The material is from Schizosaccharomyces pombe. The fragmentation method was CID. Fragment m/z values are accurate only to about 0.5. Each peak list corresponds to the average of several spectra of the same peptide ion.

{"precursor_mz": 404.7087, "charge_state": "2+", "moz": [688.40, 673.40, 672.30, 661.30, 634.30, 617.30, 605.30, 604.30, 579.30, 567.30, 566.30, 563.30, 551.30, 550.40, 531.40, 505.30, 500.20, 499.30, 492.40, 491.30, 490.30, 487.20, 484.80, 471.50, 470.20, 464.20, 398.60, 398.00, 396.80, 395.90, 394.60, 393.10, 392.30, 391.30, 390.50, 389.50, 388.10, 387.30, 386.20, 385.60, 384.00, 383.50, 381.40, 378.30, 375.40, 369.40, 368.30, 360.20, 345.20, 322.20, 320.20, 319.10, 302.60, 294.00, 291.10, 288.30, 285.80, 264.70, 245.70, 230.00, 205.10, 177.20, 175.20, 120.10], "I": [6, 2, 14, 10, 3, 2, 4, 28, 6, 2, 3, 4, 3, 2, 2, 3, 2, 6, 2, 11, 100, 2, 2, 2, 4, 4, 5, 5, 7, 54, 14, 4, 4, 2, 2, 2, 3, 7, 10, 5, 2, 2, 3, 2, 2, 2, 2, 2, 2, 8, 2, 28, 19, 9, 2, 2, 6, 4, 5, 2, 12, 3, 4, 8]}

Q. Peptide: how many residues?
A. The peptide is 7 residues long.

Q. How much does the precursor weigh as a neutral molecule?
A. 807.403 Da, where the mass equals 2 times (m/z − 1.00728).

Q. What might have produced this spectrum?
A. FGNPAFR (confident)

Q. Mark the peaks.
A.
175.20  y1
322.20  y2
490.30  y4
604.30  y5
302.60  y5++
661.30  y6
205.10  b2
319.10  b3
487.20  b5
634.30  b6
470.20  b5-NH3
395.90  p-H2O++
491.30  y4 isotope
605.30  y5 isotope

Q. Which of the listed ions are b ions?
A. b2, b3, b5 and b6.

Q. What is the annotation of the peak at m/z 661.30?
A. The peak at m/z 661.30 is y6: the last 6 residues (GNPAFR), charge 1+.

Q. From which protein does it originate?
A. Serine/threonine-protein phosphatase 2A activator 1 (rrd1, O36016), residues 99 to 105.